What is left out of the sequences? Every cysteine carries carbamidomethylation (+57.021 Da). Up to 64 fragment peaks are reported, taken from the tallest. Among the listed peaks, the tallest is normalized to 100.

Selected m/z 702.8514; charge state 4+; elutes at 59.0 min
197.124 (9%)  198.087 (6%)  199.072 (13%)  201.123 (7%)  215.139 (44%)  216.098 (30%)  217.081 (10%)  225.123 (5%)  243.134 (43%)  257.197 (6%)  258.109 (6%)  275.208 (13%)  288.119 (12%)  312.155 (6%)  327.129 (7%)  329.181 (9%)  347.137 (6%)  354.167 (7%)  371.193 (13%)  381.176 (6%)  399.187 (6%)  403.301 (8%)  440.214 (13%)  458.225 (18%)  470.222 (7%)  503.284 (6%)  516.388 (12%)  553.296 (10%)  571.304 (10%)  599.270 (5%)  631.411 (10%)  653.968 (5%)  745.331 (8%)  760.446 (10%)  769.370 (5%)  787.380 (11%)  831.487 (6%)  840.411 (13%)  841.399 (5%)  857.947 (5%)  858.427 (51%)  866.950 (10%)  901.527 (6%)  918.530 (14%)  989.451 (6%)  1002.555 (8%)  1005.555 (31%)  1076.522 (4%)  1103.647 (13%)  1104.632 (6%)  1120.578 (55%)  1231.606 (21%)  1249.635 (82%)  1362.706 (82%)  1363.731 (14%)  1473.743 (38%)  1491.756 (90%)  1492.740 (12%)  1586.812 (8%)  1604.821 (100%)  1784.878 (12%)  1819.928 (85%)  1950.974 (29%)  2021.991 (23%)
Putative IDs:
1) IEQSLSEAMSQLEIEDSSAEDLKKK (0.99)
Mass error: +0.7 ppm
Share of listed intensity explained: 89%
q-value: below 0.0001
From protein: non-chaperonin molecular chaperone ATPase (SMACR_04972, A0A8S8ZGD3)
Protein positions: 660-684
Species: Sordaria macrospora
Peak assignments:
y2	275.208
y3	403.301
y4	516.388
y5	631.411
y6	760.446
y7	831.487
y8	918.530
y9	1005.555
y9++	503.284
y10	1120.578
y11	1249.635
y12	1362.706
y13	1491.756
y14	1604.821
y15++	866.950
y16	1819.928
y17	1950.974
y18	2021.991
b2	243.134
b3	371.193
b4	458.225
b5	571.304
b7	787.380
b8	858.427
b9	989.451
y2-H2O	257.197
y11-H2O	1231.606
y13-H2O	1473.743
y14-H2O	1586.812
y15-H2O++	857.947
b2-H2O	225.123
b3-NH3	354.167
b4-H2O	440.214
b5-H2O	553.296
b7-H2O	769.370
b8-H2O	840.411
b8-NH3	841.399
a2	215.139
int QS-H2O	198.087
int SE-H2O	199.072
int SL	201.123
int QS	216.098
int SE	217.081
int EQ	258.109
int SEA	288.119
int QSL	329.181
int MSQ	347.137

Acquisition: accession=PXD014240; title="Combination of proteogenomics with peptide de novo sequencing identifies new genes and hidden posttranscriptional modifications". The sample was sourced from Sordaria macrospora. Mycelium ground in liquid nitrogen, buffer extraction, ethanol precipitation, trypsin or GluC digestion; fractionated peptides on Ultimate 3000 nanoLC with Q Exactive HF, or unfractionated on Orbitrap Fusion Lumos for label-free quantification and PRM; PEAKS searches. Experimental condition: strain: R19027 (wild type); genotype: wild type; genome: PRJNA391581; material: mycelium; time: 7 days; medium: BMM liquid medium; method: trypsin digestion, pH 8. Proteins were digested with trypsin.